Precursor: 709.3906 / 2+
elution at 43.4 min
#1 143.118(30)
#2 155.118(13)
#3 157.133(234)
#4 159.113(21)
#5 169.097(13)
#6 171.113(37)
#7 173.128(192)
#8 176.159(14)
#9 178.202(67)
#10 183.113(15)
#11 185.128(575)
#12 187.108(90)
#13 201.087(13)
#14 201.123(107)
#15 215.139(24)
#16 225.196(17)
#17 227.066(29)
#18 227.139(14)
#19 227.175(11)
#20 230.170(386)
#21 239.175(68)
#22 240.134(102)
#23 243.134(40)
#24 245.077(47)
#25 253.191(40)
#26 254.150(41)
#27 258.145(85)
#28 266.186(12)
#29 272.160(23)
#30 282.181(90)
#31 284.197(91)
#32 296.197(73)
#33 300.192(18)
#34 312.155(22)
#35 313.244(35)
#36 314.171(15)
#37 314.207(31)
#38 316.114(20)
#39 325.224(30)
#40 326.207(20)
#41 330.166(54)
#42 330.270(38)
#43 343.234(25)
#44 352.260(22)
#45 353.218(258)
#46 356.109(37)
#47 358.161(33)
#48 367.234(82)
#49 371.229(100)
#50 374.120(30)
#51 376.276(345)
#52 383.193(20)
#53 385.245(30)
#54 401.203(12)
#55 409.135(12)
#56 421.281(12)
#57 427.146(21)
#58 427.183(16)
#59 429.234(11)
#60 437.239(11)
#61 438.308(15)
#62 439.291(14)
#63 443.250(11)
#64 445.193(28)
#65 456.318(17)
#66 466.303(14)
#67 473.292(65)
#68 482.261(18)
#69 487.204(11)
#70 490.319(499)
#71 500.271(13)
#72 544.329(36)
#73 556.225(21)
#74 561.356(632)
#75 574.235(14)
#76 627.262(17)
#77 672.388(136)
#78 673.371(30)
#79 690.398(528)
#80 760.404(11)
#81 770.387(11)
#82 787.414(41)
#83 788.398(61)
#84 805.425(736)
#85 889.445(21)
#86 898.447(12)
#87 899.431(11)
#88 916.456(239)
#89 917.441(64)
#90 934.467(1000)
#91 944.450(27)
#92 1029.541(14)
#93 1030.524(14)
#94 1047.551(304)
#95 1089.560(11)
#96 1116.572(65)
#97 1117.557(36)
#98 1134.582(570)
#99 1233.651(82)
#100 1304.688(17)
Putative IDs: {"IAVSIEDEANK[+229.1629]": "99%"}
Monoisotopic mass: 1416.7663 Da | Mass error: +0.2 ppm | Backbone bonds with an ion: 10 of 10 | Protein match: Constitutive coactivator of PPAR-gamma-like protein 1 (FAM120A, Q6A0A9) | Species: Mus musculus | Residues whose order the peaks leave open: none
Interpreted peaks:
mz,ion
143.118,int AV-CO
157.133,a2
159.113,int VS-CO
169.097,int VS-H2O
171.113,int AV
173.128,int SI-CO
183.113,int SI-H2O
185.128,b2
187.108,int VS
201.087,int EA
201.123,int SI
215.139,int IE-CO
227.066,int ED-H2O
230.170,tag ion
240.134,int AVS-H2O
243.134,int IE
245.077,int ED
258.145,int AVS
266.186,b3-H2O
282.181,int VSI-H2O
284.197,b3
300.192,int VSI
312.155,int SIE-H2O
316.114,int DEA
330.166,int SIE
343.234,a4
353.218,b4-H2O
356.109,int EDE-H2O
358.161,int IED
371.229,b4
374.120,int EDE
376.276,y1
429.234,int VSIE
445.193,int SIED
466.303,b5-H2O
473.292,y2-NH3
487.204,int IEDE
490.319,y2
544.329,y3-NH3
561.356,y3
672.388,y4-H2O
673.371,y4-NH3
690.398,y4
787.414,y5-H2O
788.398,y5-NH3
805.425,y5
916.456,y6-H2O
917.441,y6-NH3
934.467,y6
1029.541,y7-H2O
1030.524,y7-NH3
1047.551,y7
1116.572,y8-H2O
1117.557,y8-NH3
1134.582,y8
1233.651,y9
1304.688,y10

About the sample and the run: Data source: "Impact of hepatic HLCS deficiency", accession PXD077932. Origin (species): Mus musculus. Recorded for this sample: run type: fraction series; material: liver; genotype: Hlcs floxed; time: 24 h fasted; tmt mix: eGFP-injected control and iCre-injected Hlcs liver knockout; fraction: 7. Protein cleavage by trypsin. Which instrument and fragmentation? Orbitrap Fusion Lumos and HCD.